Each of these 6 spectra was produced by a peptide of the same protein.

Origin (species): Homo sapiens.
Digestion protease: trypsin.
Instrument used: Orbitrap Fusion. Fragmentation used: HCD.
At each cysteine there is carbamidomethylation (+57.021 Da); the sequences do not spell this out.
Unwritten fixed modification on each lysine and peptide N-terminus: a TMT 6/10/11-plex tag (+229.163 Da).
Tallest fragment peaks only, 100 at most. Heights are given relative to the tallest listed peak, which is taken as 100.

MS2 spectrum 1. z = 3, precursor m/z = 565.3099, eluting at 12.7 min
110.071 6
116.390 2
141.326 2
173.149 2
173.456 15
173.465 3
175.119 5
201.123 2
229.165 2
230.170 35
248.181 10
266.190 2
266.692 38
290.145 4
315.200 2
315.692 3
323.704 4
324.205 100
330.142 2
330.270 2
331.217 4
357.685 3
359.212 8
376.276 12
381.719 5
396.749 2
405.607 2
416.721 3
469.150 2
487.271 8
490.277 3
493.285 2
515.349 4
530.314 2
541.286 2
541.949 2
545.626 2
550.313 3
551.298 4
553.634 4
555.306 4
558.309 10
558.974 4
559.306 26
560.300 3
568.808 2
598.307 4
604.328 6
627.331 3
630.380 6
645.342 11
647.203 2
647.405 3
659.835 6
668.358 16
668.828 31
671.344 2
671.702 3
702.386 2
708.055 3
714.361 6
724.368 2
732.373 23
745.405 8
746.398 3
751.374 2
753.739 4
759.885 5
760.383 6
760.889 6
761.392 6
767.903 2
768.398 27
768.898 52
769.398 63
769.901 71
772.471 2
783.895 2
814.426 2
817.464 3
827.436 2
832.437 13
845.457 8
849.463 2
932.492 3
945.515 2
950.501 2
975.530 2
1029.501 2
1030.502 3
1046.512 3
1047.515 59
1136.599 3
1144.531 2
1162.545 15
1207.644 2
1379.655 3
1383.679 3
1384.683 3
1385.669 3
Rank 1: EQASSLSDDRK
Probability: 99%
Marked peaks:
376.276 → y1
266.692 → y2++
647.405 → y3
324.205 → y3++
381.719 → y4++
849.463 → y5
568.808 → y8++
1207.644 → y9
604.328 → y9++
668.358 → y10++
359.212 → b1
487.271 → b2
558.309 → b3
645.342 → b4
732.373 → b5
845.457 → b6
932.492 → b7
1047.515 → b8
1162.545 → b9
515.349 → y2-NH3
630.380 → y3-NH3
315.200 → y3-H2O++
315.692 → y3-NH3++
745.405 → y4-NH3
832.437 → y5-NH3
416.721 → y5-NH3++
945.515 → y6-NH3
560.300 → y8-NH3++
541.286 → b3-NH3
627.331 → b4-H2O
714.361 → b5-H2O
1029.501 → b8-H2O
1144.531 → b9-H2O
331.217 → a1
530.314 → a3
817.464 → a6
559.306 → p-H2O+++
201.123 → internal SL
230.170 → cleaved tag

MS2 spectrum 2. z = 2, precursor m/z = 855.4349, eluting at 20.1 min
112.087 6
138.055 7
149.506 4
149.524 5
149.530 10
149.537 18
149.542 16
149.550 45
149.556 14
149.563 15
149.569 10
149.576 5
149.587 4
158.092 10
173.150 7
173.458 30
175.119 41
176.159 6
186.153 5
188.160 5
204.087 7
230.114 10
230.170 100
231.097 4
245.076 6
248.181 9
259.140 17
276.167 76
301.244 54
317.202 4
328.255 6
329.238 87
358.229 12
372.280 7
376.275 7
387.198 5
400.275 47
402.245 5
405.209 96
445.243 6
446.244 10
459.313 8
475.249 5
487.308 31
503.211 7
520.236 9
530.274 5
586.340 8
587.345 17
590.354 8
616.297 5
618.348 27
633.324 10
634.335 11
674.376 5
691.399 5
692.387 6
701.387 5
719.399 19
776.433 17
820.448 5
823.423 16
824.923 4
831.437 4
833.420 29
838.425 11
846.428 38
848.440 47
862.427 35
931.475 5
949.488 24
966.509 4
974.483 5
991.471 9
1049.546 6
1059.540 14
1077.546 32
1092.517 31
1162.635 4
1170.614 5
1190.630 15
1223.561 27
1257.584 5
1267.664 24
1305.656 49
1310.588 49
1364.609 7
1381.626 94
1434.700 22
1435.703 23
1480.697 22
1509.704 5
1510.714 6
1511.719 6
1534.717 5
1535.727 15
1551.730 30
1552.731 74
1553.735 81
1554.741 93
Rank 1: VASMTETQIDETR
Probability: 99%
Marked peaks:
175.119 → y1
276.167 → y2
405.209 → y3
520.236 → y4
633.324 → y5
862.427 → y7
991.471 → y8
1092.517 → y9
1223.561 → y10
1310.588 → y11
1381.626 → y12
329.238 → b1
400.275 → b2
487.308 → b3
618.348 → b4
719.399 → b5
848.440 → b6
949.488 → b7
1077.546 → b8
1190.630 → b9
1305.656 → b10
1434.700 → b11
158.092 → y1-NH3
259.140 → y2-NH3
387.198 → y3-H2O
503.211 → y4-NH3
616.297 → y5-NH3
1364.609 → y12-NH3
701.387 → b5-H2O
931.475 → b7-H2O
1059.540 → b8-H2O
301.244 → a1
372.280 → a2
459.313 → a3
590.354 → a4
691.399 → a5
820.448 → a6
1049.546 → a8
1162.635 → a9
846.428 → p-H2O++
230.114 → internal TQ
231.097 → internal TE
245.076 → internal DE
112.087 → imm R-NH3
230.170 → cleaved tag
1435.703 → b11 isotope

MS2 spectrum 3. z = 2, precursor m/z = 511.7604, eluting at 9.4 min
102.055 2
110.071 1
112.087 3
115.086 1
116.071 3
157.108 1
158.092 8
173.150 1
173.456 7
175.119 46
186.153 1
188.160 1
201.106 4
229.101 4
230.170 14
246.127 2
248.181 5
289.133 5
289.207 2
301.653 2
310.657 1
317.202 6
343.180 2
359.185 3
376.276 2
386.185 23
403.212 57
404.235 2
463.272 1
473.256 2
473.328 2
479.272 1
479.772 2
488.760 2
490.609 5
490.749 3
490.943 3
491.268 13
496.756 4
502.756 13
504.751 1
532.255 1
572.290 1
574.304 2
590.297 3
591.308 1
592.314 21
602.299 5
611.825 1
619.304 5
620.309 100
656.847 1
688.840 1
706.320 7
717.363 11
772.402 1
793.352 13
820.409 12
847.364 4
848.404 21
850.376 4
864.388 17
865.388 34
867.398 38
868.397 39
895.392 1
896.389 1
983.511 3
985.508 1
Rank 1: SSSEPMR
Probability: 99%
Marked peaks:
175.119 → y1
403.212 → y3
532.255 → y4
706.320 → y6
317.202 → b1
404.235 → b2
491.268 → b3
620.309 → b4
717.363 → b5
848.404 → b6
157.108 → y1-H2O
158.092 → y1-NH3
289.133 → y2-NH3
386.185 → y3-NH3
473.256 → b3-H2O
602.299 → b4-H2O
289.207 → a1
463.272 → a3
592.314 → a4
820.409 → a6
502.756 → p-H2O++
201.106 → internal PM-CO
229.101 → internal PM
102.055 → imm E
112.087 → imm R-NH3
230.170 → cleaved tag

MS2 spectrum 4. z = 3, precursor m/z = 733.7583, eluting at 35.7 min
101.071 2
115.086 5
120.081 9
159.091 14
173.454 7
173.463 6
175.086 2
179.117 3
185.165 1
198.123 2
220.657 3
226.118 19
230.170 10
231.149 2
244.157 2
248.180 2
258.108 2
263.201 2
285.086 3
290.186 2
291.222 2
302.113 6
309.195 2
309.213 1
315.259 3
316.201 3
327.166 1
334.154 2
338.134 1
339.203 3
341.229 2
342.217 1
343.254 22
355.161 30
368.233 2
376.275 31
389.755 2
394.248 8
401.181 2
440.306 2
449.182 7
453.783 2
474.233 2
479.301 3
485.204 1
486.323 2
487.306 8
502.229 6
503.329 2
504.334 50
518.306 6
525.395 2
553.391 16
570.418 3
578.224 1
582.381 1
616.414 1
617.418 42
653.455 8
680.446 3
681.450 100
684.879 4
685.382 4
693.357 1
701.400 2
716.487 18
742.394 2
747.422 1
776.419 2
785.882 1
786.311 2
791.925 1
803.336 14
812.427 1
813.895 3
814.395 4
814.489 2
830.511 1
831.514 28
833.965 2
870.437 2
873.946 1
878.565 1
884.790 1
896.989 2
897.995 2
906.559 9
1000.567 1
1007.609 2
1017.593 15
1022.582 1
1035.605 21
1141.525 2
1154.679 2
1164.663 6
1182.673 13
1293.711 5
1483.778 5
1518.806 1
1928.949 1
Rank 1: LPLQPQEFWDVIQK
Probability: 99%
Marked peaks:
376.275 → y1
504.334 → y2
617.418 → y3
309.213 → y3++
716.487 → y4
831.514 → y5
1017.593 → y6
1164.663 → y7
1293.711 → y8
1518.806 → y10
343.254 → b1
440.306 → b2
553.391 → b3
681.450 → b4
906.559 → b6
1035.605 → b7
1182.673 → b8
1483.778 → b10
486.323 → y2-H2O
487.306 → y2-NH3
244.157 → y2-NH3++
814.489 → y5-NH3
1000.567 → y6-NH3
315.259 → a1
525.395 → a3
653.455 → a4
878.565 → a6
1007.609 → a7
1154.679 → a8
198.123 → internal QP-CO
226.118 → internal QP
258.108 → internal QE
302.113 → internal WD
334.154 → internal FW
339.203 → internal PLQ
355.161 → internal PQE
401.181 → internal WDV
449.182 → internal FWD
502.229 → internal PQEF
578.224 → internal EFWD
693.357 → internal PLQPQE
803.336 → internal PQEFWD
101.071 → imm Q
120.081 → imm F
159.091 → imm W
230.170 → cleaved tag

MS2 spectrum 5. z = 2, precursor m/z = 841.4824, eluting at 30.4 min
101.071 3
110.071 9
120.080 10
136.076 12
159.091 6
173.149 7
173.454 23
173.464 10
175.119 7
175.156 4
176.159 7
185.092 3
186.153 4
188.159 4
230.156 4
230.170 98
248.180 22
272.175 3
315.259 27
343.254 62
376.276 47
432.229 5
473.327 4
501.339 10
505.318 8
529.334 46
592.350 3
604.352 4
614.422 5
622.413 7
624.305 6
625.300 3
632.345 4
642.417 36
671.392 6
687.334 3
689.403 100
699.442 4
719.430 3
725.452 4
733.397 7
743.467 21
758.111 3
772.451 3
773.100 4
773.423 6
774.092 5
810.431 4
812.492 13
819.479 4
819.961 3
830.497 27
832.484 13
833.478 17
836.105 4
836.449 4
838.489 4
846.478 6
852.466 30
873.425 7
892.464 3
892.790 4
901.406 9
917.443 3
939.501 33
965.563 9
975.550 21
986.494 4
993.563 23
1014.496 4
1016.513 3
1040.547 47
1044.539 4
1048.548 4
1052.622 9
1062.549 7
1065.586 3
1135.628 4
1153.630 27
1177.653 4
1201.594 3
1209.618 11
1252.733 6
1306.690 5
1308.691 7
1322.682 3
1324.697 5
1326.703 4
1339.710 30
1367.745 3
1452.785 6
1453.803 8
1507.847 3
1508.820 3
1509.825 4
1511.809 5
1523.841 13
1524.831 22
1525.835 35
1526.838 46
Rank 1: LWLTSYPSEK
Probability: 99%
Marked peaks:
376.276 → y1
505.318 → y2
592.350 → y3
689.403 → y4
852.466 → y5
939.501 → y6
1040.547 → y7
1153.630 → y8
1339.710 → y9
343.254 → b1
529.334 → b2
642.417 → b3
743.467 → b4
830.497 → b5
993.563 → b6
1177.653 → b8
1306.690 → b9
671.392 → y4-H2O
1135.628 → y8-H2O
1322.682 → y9-NH3
725.452 → b4-H2O
812.492 → b5-H2O
975.550 → b6-H2O
315.259 → a1
501.339 → a2
614.422 → a3
965.563 → a6
832.484 → p-H2O++
185.092 → internal PS
136.076 → imm Y
159.091 → imm W
230.170 → cleaved tag

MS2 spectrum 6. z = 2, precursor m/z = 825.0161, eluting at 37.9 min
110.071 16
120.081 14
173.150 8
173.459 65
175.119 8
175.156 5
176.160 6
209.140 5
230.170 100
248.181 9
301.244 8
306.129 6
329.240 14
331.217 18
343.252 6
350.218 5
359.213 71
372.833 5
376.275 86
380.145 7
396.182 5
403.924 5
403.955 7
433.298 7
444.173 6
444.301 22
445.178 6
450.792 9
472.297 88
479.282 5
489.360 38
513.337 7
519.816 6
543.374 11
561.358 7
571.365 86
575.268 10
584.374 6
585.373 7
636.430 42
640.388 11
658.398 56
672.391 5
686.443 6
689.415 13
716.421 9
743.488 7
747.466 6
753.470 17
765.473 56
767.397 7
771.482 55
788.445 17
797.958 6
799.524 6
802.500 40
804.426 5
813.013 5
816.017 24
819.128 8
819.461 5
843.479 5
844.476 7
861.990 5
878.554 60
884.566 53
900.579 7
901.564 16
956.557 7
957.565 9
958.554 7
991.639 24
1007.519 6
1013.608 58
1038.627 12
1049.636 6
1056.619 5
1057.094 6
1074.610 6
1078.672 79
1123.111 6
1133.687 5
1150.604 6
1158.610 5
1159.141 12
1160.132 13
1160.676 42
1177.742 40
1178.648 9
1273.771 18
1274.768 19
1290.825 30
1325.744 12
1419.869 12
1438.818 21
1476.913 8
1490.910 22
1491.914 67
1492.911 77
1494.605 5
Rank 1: ELVSLIEFLK
Probability: 99%
Marked peaks:
376.275 → y1
489.360 → y2
636.430 → y3
765.473 → y4
878.554 → y5
991.639 → y6
1078.672 → y7
1177.742 → y8
1290.825 → y9
359.213 → b1
472.297 → b2
571.365 → b3
658.398 → b4
771.482 → b5
884.566 → b6
1013.608 → b7
1160.676 → b8
1273.771 → b9
747.466 → y4-H2O
640.388 → b4-H2O
753.470 → b5-H2O
331.217 → a1
444.301 → a2
543.374 → a3
743.488 → a5
816.017 → p-H2O++
120.081 → imm F
230.170 → cleaved tag
1274.768 → b9 isotope

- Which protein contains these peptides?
  Dynein axonemal heavy chain 3 (DNAH3, Q8TD57).